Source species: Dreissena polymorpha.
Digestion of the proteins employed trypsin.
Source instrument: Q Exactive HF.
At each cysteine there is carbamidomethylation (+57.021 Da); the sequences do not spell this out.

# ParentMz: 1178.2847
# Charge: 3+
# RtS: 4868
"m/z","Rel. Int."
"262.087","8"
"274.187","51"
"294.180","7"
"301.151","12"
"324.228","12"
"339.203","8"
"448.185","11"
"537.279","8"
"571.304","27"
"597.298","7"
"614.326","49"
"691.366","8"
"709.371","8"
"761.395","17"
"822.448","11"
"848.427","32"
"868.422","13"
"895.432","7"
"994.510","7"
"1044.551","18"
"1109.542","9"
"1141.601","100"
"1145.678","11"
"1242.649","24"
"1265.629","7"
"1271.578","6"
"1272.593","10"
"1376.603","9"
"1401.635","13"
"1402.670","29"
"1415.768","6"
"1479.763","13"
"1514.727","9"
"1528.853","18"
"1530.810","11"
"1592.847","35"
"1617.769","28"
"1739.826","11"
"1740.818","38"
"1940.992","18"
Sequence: SVNM(+15.99)PIIGGHSGVTIIPLISQCTPPVSFPQDVR
Estimated probability: 90%
Mods: oxidation on M4 | Formula: C156H254N42O47S2 | Monoisotopic mass: 3531.8218 Da | Error: +3.0 ppm | Intensity explained: 76% | Cleavages seen: 15 of 32 | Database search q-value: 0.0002 | Organism: Dreissena polymorpha
Ions assigned:
262.087  int. NM(+15.99)
274.187  y2
294.180  int. PPV
301.151  b3
324.228  int. PII
448.185  b4
571.304  y10^2+
597.298  y5-NH3
614.326  y5
761.395  y6
848.427  y7
868.422  b9-NH3
1044.551  y9
1109.542  b11
1141.601  y10
1242.649  y11
1265.629  b13
1402.670  y12
1415.768  b15-CH4SO
1479.763  b15
1528.853  b16-CH4SO
1592.847  b16
1617.769  y14
1940.992  y17